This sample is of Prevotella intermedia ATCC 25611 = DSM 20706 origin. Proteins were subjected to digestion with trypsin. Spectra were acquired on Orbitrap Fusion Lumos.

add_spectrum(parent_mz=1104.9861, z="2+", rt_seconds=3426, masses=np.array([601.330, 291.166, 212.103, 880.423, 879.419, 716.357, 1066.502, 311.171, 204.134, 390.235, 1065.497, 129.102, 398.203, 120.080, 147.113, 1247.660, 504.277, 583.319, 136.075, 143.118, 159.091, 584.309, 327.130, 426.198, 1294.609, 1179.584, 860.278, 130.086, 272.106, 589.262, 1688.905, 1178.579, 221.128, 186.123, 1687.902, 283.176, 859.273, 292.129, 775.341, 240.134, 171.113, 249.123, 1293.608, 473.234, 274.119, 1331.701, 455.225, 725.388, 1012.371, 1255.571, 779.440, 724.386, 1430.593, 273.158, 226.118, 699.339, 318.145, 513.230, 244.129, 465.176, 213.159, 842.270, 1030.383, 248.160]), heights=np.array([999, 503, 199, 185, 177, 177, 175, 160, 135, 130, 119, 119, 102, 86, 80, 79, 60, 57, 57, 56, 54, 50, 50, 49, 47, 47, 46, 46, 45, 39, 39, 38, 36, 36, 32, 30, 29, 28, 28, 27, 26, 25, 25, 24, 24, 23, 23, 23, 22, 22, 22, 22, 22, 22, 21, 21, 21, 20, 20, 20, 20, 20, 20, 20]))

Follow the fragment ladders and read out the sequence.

Since the precursor at m/z 1104.9861 has charge 2+, its neutral mass is 2207.958 Da.

y series | from C-terminus | start H2O + H+ (19.018):
y1 147.113: +128.095 = K
y2 204.134: +57.021 = G
y3 291.166: +87.032 = S
y4 390.235: +99.069 = V
y5 504.277: +114.042 = N
y6 601.330: +97.053 = P
y7 716.357: +115.027 = D
y8 879.419: +163.062 = Y
y9 1065.497: +186.078 = W
y10 1178.579: +113.082 = L/I
y11 1293.608: +115.029 = D
From the end of the y ladder to the whole peptide (MH+): 915.36 = a gap, left open

b ladder, starting at 1.007 for a proton, read from the N-terminus:
b2 171.113: +170.106 = perhaps A + V, or G + L/I (order unknown)
b3 274.119: +103.006 = C

The complement of y 1293.608 lies 642.25 from b 274.119: a gap, left open

These steps get as far as [gap 170.106]C[gap 642.25]DLWYDPNVSGK, leaving the gaps open. Leu and Ile weigh the same, so both are written L.

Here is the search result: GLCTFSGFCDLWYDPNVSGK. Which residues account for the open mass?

170.106 Da is GL, whose residues add up to 170.106.
642.25 Da is TFSGFC, whose residues add up to 642.247.
The whole peptide comes to 2207.966 Da, against 2207.958 measured.

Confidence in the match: 0.99
Identified fragments:
| m/z | ion |
|---|---|
| 120.080 | immonium F |
| 129.102 | y1-H2O |
| 130.086 | y1-NH3 |
| 136.075 | immonium Y |
| 143.118 | a2 |
| 147.113 | y1 |
| 159.091 | immonium W |
| 171.113 | b2 |
| 186.123 | y2-H2O |
| 204.134 | y2 |
| 212.103 | int PN |
| 221.128 | int TF-CO |
| 226.118 | int VSG-H2O |
| 244.129 | int VSG |
| 249.123 | int TF |
| 273.158 | y3-H2O |
| 274.119 | b3 |
| 291.166 | y3 |
| 292.129 | int FSG |
| 311.171 | int PNV |
| 327.130 | int DPN |
| 390.235 | y4 |
| 398.203 | int PNVS |
| 426.198 | int DPNV |
| 455.225 | int PNVSG |
| 465.176 | int WYD |
| 504.277 | y5 |
| 583.319 | y6-H2O |
| 601.330 | y6 |
| 716.357 | y7 |
| 879.419 | y8 |
| 880.423 | y8 iso1 |
| 1065.497 | y9 |
| 1178.579 | y10 |
| 1179.584 | y10 iso1 |
| 1293.608 | y11 |